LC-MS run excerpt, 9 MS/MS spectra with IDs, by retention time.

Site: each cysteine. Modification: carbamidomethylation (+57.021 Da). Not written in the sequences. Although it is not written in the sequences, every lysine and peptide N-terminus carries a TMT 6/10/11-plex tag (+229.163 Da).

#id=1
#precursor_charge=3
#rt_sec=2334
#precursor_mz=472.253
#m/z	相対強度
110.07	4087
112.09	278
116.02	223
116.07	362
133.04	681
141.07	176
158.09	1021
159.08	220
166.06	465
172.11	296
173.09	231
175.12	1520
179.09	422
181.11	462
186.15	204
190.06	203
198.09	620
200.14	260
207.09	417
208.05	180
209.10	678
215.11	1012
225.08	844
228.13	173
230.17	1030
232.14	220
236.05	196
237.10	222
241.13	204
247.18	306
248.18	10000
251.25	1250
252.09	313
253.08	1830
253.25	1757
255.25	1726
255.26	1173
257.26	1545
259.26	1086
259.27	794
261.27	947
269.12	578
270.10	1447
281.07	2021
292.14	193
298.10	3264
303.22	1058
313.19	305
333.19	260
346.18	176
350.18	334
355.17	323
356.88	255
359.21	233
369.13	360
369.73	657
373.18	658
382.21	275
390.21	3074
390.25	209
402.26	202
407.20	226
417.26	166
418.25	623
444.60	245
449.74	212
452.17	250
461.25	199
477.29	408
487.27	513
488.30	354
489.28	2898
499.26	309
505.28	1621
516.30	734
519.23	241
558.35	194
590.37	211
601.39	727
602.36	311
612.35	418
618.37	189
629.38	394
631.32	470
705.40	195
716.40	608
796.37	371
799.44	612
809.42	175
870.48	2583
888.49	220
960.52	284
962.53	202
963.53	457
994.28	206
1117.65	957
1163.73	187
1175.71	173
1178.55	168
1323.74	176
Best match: CHATNIVGTGR (99%)
Modifications: only the fixed ones
Peaks accounted for: [(110.07, "immonium H"), (390.21, "y4"), (489.28, "y5"), (870.48, "y9-H2O"), (175.12, "y1"), (230.17, "whole tag"), (158.09, "y1-NH3"), (215.11, "y2-NH3"), (133.04, "immonium C(cam)"), (373.18, "y4-NH3"), (799.44, "y8-H2O"), (716.40, "y7"), (796.37, "b5-NH3"), (350.18, "b4 2+"), (602.36, "y6"), (499.26, "a2"), (112.09, "immonium R-NH3"), (333.19, "y3"), (407.20, "b5 2+"), (232.14, "y2"), (888.49, "y9")]

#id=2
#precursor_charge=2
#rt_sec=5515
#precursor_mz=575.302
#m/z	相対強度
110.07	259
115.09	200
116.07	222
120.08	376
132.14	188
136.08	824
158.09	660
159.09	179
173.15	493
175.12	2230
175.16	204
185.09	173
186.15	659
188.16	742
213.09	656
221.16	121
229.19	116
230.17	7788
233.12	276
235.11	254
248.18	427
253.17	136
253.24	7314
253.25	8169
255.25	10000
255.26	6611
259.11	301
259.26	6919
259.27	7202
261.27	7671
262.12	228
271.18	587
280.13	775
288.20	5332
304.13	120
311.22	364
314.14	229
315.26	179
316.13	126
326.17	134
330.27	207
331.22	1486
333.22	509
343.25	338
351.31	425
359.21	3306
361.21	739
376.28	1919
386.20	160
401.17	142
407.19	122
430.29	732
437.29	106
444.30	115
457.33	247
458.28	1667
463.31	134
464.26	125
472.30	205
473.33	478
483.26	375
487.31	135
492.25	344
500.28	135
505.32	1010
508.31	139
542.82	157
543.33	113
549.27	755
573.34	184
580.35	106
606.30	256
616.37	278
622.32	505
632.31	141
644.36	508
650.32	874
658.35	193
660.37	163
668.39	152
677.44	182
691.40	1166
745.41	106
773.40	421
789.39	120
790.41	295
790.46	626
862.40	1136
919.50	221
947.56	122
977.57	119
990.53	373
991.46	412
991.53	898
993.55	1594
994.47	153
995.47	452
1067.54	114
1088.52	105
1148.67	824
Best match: MMGTPDIR (90%)
Modifications: only the fixed ones
Peaks accounted for: [(230.17, "whole tag"), (288.20, "y2"), (175.12, "y1"), (862.40, "b6"), (650.32, "b4"), (549.27, "b3"), (361.21, "b1"), (158.09, "y1-NH3"), (271.18, "y2-NH3"), (333.22, "a1"), (622.32, "a4"), (483.26, "y4-NH3"), (492.25, "b2"), (658.35, "y6"), (386.20, "y3-NH3"), (632.31, "b4-H2O"), (500.28, "y4"), (464.26, "a2"), (789.39, "y7")]

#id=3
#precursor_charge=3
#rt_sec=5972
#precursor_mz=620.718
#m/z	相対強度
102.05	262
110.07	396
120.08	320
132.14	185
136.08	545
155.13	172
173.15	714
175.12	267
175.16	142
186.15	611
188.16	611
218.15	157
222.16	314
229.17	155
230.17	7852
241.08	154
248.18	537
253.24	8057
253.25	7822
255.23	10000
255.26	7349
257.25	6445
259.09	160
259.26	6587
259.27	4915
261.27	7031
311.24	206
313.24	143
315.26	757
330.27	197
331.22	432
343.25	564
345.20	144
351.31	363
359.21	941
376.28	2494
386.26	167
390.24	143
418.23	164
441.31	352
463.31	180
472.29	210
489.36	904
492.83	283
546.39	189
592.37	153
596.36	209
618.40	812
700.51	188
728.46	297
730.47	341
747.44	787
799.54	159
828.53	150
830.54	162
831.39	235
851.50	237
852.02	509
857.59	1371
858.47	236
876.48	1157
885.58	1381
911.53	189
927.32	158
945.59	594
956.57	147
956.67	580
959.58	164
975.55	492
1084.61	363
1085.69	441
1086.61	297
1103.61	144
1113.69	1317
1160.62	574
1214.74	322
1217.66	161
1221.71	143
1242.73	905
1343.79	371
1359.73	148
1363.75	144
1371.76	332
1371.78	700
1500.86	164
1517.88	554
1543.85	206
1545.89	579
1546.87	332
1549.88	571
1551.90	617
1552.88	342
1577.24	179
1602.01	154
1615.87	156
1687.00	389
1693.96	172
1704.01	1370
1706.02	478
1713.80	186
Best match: IKGQVEEELK (90%)
Modifications: only the fixed ones
Peaks accounted for: [(230.17, "whole tag"), (376.28, "y1"), (885.58, "b4"), (1113.69, "b6"), (876.48, "y5"), (1242.73, "b7"), (489.36, "y2"), (618.40, "y3"), (747.44, "y4"), (315.26, "a1"), (1371.78, "b8"), (1160.62, "y8"), (343.25, "b1"), (1517.88, "y9"), (975.55, "y6"), (1343.79, "a8"), (1214.74, "a7"), (492.83, "b5 2+"), (102.05, "immonium E"), (858.47, "y5-H2O"), (700.51, "b2"), (1500.86, "y9-NH3"), (1103.61, "y7")]

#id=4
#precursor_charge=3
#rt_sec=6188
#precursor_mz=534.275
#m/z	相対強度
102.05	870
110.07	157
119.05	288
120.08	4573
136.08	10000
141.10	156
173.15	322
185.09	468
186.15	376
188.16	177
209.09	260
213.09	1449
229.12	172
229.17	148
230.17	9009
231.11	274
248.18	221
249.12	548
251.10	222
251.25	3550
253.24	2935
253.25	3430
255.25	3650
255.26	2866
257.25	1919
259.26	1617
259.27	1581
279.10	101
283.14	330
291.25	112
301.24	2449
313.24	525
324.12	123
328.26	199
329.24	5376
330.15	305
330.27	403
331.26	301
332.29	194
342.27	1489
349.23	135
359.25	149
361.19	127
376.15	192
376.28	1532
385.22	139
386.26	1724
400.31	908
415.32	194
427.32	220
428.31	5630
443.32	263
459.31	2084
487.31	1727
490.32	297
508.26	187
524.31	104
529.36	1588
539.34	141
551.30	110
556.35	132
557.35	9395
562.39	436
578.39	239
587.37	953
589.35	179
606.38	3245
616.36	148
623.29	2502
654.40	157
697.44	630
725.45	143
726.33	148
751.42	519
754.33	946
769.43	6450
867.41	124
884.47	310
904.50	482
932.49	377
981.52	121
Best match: YDDMIM(ox)PNK (99%)
Modifications: oxidation on M6
Peaks accounted for: [(136.08, "immonium Y"), (230.17, "whole tag"), (623.29, "b3"), (376.28, "y1"), (587.37, "y3"), (754.33, "b4"), (490.32, "y2"), (508.26, "b2"), (359.25, "y1-NH3"), (726.33, "a4"), (867.41, "b5")]

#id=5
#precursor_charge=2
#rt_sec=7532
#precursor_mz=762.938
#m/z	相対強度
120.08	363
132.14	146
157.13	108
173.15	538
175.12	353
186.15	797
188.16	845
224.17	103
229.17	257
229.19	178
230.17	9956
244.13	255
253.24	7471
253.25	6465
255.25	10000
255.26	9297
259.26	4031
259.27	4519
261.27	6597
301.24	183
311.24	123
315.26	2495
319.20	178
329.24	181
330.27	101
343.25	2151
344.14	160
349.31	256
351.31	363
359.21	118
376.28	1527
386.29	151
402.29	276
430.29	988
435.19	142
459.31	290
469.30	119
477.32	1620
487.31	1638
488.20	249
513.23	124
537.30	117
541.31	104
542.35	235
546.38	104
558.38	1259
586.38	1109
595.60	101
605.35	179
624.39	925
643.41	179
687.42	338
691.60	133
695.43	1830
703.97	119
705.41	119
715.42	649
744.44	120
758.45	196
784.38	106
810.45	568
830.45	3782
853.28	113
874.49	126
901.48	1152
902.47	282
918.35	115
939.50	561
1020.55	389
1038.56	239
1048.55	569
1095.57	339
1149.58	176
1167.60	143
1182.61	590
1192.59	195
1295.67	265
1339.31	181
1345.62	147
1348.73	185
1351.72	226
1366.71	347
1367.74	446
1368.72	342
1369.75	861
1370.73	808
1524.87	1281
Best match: LSGVEDAFTK (99%)
Modifications: only the fixed ones
Peaks accounted for: [(230.17, "whole tag"), (830.45, "b6"), (315.26, "a1"), (343.25, "b1"), (695.43, "y4"), (487.31, "b3"), (477.32, "y2"), (376.28, "y1"), (1524.87, "precursor"), (558.38, "a4"), (901.48, "b7"), (586.38, "b4"), (430.29, "b2"), (624.39, "y3"), (715.42, "b5"), (1182.61, "y9"), (1048.55, "b8"), (810.45, "y5"), (939.50, "y6"), (1020.55, "y7-H2O"), (120.08, "immonium F"), (687.42, "a5"), (459.31, "a3"), (402.29, "a2"), (244.13, "internal SGV"), (344.14, "internal VED"), (435.19, "internal DAFT"), (469.30, "b3-H2O")]

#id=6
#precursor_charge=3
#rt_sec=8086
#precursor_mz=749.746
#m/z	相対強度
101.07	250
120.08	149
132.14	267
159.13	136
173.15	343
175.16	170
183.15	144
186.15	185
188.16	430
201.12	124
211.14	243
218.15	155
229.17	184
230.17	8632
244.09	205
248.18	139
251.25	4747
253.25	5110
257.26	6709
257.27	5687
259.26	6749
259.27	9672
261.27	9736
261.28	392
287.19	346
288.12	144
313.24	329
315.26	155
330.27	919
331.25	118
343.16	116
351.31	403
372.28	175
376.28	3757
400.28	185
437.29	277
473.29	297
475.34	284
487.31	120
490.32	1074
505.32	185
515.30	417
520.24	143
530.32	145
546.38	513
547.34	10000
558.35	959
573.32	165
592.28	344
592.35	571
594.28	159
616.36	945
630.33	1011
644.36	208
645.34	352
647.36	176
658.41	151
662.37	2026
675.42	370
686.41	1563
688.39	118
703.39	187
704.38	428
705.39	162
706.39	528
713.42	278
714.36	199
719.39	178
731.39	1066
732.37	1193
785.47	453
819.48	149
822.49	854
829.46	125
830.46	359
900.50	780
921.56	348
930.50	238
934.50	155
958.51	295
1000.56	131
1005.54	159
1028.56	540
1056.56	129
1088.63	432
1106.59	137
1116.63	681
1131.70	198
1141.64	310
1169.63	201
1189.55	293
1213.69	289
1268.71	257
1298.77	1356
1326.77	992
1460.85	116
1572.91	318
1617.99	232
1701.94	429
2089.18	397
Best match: SQLQVDQLTADLNSEK (90%)
Modifications: only the fixed ones
Peaks accounted for: [(230.17, "whole tag"), (376.28, "y1"), (686.41, "b4"), (558.35, "b3"), (900.50, "b6"), (592.35, "y3"), (1028.56, "b7"), (706.39, "y4"), (785.47, "b5"), (1141.64, "b8"), (101.07, "immonium Q"), (505.32, "y2"), (1005.54, "y7"), (934.50, "y6"), (658.41, "a4"), (819.48, "y5"), (1106.59, "y8"), (1000.56, "a7"), (487.31, "y2-H2O")]

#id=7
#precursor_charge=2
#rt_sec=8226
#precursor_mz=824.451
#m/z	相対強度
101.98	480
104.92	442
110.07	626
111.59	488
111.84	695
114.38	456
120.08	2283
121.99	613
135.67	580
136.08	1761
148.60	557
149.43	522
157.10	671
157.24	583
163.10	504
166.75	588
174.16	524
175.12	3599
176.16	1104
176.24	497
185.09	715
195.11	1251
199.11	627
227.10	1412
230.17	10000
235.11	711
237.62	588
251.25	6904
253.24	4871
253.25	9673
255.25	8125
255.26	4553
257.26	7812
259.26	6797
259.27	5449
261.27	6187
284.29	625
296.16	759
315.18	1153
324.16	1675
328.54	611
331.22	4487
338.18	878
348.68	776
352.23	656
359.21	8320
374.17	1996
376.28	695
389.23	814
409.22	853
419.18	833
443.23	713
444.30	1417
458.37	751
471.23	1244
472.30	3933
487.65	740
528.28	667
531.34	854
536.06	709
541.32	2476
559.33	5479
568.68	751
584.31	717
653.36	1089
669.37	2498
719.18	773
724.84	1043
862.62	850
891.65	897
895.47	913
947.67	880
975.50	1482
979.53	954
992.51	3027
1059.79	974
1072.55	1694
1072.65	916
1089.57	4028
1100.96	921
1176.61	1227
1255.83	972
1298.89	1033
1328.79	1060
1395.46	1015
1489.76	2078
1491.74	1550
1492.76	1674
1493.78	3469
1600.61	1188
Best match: EISPPPEFLAYR (99%)
Modifications: only the fixed ones
Peaks accounted for: [(230.17, "whole tag"), (359.21, "b1"), (559.33, "b3"), (331.22, "a1"), (1089.57, "y9"), (472.30, "b2"), (175.12, "y1"), (992.51, "y8"), (669.37, "y5"), (541.32, "b3-H2O"), (120.08, "immonium F"), (374.17, "internal PEF"), (136.08, "immonium Y"), (1072.55, "y9-NH3"), (324.16, "internal PPE"), (975.50, "y8-NH3"), (444.30, "a2"), (471.23, "internal PPEF"), (1176.61, "y10"), (979.53, "b7"), (895.47, "y7"), (338.18, "y2"), (531.34, "a3"), (409.22, "y3"), (584.31, "internal PPEFL")]

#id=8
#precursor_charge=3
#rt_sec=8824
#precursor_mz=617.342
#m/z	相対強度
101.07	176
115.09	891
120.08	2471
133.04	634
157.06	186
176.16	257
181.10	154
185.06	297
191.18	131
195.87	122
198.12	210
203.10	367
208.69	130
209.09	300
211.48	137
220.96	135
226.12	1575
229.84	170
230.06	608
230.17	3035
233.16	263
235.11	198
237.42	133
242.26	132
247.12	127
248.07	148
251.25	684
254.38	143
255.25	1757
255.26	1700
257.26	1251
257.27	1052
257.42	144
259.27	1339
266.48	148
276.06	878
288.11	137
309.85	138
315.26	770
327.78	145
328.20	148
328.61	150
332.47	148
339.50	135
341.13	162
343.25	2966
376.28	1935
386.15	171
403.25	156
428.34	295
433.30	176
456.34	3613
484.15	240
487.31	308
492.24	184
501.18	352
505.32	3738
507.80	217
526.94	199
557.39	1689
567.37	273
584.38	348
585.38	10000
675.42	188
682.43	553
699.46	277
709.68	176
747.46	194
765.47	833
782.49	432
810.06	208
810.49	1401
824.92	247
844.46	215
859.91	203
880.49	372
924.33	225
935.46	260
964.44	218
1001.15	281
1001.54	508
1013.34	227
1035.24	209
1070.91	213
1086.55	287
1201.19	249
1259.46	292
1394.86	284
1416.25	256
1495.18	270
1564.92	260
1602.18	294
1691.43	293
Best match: LLEPQCDFLEK (99%)
Modifications: only the fixed ones
Peaks accounted for: [(585.38, "b3"), (505.32, "y2"), (456.34, "b2"), (230.17, "whole tag"), (343.25, "b1"), (120.08, "immonium F"), (376.28, "y1"), (557.39, "a3"), (226.12, "internal PQ"), (810.49, "b5"), (276.06, "internal CD"), (765.47, "y4"), (315.26, "a1"), (133.04, "immonium C(cam)"), (682.43, "b4"), (782.49, "a5"), (880.49, "y5"), (501.18, "internal PQCD"), (487.31, "y2-H2O"), (428.34, "a2"), (567.37, "b3-H2O"), (198.12, "internal PQ-CO"), (747.46, "y4-H2O"), (101.07, "immonium Q"), (386.15, "internal PQC"), (248.07, "internal CD-CO")]

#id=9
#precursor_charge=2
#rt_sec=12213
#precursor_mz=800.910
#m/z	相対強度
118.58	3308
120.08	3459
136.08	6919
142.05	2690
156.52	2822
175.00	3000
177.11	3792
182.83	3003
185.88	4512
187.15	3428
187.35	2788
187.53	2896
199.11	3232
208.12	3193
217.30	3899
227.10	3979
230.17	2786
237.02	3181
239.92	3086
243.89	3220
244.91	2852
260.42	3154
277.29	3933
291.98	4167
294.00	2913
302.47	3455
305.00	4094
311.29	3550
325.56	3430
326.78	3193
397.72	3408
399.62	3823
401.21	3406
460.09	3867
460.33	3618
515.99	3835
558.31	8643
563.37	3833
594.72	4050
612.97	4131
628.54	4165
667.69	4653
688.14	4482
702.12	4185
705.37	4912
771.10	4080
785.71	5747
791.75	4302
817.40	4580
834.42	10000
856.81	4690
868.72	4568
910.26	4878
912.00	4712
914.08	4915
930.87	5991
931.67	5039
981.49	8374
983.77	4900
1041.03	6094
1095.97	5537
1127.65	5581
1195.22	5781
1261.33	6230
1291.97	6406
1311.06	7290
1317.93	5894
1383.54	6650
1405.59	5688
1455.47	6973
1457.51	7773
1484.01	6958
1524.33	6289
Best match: DVNFEFPEYVL (90%)
Modifications: only the fixed ones
Peaks accounted for: [(834.42, "b5"), (558.31, "b3"), (981.49, "b6"), (136.08, "immonium Y"), (705.37, "b4"), (817.40, "b5-NH3"), (120.08, "immonium F"), (230.17, "whole tag")]

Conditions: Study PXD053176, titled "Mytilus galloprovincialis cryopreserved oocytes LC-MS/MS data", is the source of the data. The sample is from Mytilus galloprovincialis. Sample details: material: oocytes; multiplexed conditions: seawater control, DMSO 1.5 M, ethylene glycol 1.5 M, each cryoprotectant with flash freezing or monitored slow freezing; fraction: 4. Protease: trypsin. These spectra were measured on LTQ Orbitrap Elite.